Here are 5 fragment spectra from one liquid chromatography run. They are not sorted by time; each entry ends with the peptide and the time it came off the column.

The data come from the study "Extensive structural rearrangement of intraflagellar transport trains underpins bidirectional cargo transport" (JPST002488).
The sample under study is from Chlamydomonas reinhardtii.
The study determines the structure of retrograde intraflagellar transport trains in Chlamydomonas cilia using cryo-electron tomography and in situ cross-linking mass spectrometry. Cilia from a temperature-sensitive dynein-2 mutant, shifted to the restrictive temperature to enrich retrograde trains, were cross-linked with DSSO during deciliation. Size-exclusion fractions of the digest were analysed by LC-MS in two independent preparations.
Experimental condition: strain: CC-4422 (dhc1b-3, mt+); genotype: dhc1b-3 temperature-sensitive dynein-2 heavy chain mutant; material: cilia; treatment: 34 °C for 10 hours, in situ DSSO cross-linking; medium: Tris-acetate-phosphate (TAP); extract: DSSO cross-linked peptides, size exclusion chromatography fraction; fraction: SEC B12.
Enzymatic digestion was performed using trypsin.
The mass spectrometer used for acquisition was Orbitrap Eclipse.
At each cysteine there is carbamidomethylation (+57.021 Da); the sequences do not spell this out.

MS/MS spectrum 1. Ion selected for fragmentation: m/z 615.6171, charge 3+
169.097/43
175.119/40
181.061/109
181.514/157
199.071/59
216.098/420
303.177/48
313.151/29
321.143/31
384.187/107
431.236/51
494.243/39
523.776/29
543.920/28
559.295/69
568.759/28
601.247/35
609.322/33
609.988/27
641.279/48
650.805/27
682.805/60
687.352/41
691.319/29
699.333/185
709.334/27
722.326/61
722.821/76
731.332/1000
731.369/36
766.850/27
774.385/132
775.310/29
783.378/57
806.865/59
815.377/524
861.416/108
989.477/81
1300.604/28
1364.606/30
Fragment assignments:
175.119,y1 +R
303.177,y2 +Q
431.236,y3 +Q
559.295,y4 +Q
687.352,y5 +Q
774.385,y6 +S
861.416,y7 +S
989.477,y8 +Q
568.759,y9^2 +M[Oxidation]
1364.606,y11 +PM
682.805,y11^2
731.332,y12^2 +P
766.850,y13^2 +A
815.377,y14^2 +P
543.920,y14^3
216.098,b2 +SQ
313.151,b3 +P
384.187,b4 +A
709.334,b7 +PPM
1300.604,y11-CH4SO
650.805,y11-CH4SO^2
699.333,y12-CH4SO^2
722.326,y12-H2O^2
722.821,y12-NH3^2
783.378,y14-CH4SO^2
806.865,y14-NH3^2
199.071,b2-NH3
691.319,b7-H2O
169.097,internal PA
494.243,internal PAPPM
601.247,internal PPMM[Oxidation]Q
641.279,internal PAPPMM[Oxidation]
Putative peptide: SQPAPPMM[Oxidation]QSSQQQQR - 99%
Retention time: 23.5 min

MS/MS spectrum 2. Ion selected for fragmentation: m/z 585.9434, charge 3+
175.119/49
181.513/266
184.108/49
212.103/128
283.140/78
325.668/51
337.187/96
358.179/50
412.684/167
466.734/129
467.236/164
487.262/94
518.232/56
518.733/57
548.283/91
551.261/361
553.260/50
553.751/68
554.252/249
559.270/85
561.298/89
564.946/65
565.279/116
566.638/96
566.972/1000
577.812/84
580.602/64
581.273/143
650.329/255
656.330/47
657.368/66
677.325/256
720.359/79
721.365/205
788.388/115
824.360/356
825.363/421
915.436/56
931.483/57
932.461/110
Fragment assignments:
175.119,y1 +R
551.261,y4 +TM[Oxidation]Q
650.329,y5 +V
325.668,y5^2
721.365,y6 +A
932.461,y8 +PN
466.734,y8^2
548.283,b4
677.325,b5 +E
824.360,b6 +M[Oxidation]
412.684,b6^2
518.232,b8^2 +PN
553.751,b9^2 +A
487.262,y4-CH4SO
657.368,y6-CH4SO
915.436,y8-NH3
283.140,internal PNA
518.733,b8^2 13C
Putative peptide: YRDIEM[Oxidation]PNAVTM[Oxidation]QR - 99%
Retention time: 29.3 min

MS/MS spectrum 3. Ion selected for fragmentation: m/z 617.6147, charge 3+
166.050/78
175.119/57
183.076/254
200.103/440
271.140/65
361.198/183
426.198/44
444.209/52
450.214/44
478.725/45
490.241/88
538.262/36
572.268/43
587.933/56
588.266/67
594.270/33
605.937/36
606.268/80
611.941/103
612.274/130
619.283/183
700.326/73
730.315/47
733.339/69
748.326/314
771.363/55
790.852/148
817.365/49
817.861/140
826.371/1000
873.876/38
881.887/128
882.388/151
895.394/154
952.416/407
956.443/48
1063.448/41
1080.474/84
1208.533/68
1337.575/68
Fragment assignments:
175.119,y1 +R
361.198,y2 +W
490.241,y3 +E
619.283,y4 +E
748.326,y5 +E
895.394,y6 +F
952.416,y7 +G
1080.474,y8 +Q
1208.533,y9 +Q
1337.575,y10 +E
733.339,y11^2 +K
790.852,y12^2 +D
826.371,y13^2 +A
200.103,b2 +AQ
271.140,b3 +A
771.363,b7
450.214,b8^2 +Q
956.443,b9 +G
478.725,b9^2
730.315,y5-H2O
1063.448,y8-NH3
817.365,y13-H2O^2
817.861,y13-NH3^2
881.887,y14-NH3^2
183.076,b2-NH3
882.388,b8-NH3
611.941,precursor-NH3^3
444.209,internal ADKE
612.274,precursor-NH3^3 13C
Putative peptide: AQADKEQQGFEEEWR - 99%
Retention time: 36.8 min

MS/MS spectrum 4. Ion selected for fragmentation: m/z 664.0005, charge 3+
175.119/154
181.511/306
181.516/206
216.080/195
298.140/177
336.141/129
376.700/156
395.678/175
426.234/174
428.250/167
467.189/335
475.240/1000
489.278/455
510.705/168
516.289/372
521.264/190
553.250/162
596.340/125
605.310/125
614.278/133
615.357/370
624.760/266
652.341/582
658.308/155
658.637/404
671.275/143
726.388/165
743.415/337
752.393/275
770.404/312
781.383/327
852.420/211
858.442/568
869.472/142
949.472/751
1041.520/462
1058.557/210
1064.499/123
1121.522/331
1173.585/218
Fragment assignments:
175.119,y1 +R
489.278,y5
652.341,y6 +Y
781.383,y7 +E
852.420,y8 +A
949.472,y9 +P
475.240,y9^2
1064.499,y10 +D
1121.522,y11 +G
428.250,b4
596.340,b6 +PA
770.404,b8 +SS
869.472,b9 +V
1041.520,b11 +GD
521.264,b11^2
605.310,b13^2 +PA
752.393,b8-H2O
376.700,b8-H2O^2
426.234,b9-H2O^2
298.140,internal EAP
Putative peptide: KVEAPASSVGDPAEYGTGVR - 99%
Retention time: 38.3 min

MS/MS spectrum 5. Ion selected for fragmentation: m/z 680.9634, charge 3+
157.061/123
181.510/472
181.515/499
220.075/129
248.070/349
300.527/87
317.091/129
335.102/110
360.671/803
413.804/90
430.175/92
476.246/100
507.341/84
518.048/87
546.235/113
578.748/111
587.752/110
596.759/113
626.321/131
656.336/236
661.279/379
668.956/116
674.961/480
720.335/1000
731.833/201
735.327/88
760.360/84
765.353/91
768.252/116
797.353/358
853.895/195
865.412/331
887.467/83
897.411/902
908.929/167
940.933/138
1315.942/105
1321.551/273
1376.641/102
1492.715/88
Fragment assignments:
476.246,y4
720.335,y6 +PM[Oxidation]
360.671,y6^2
731.833,y13^2
797.353,y14^2 +M
853.895,y15^2 +L
897.411,y16^2 +S
940.933,y17^2 +S
248.070,b2 +CS
335.102,b3 +S
735.327,b6 +LMR
546.235,b10^2
596.759,b11^2 +T
1321.551,b12 +E
661.279,b12^2
656.336,y6-CH4SO
765.353,y14-CH4SO^2
865.412,y16-CH4SO^2
908.929,y17-CH4SO^2
317.091,b3-H2O
430.175,b4-H2O
587.752,b11-H2O^2
220.075,a2
674.961,precursor-H2O^3
Putative peptide: CSSLMRPDGSTEPM[Oxidation]TEAR - 99%
Retention time: 29.9 min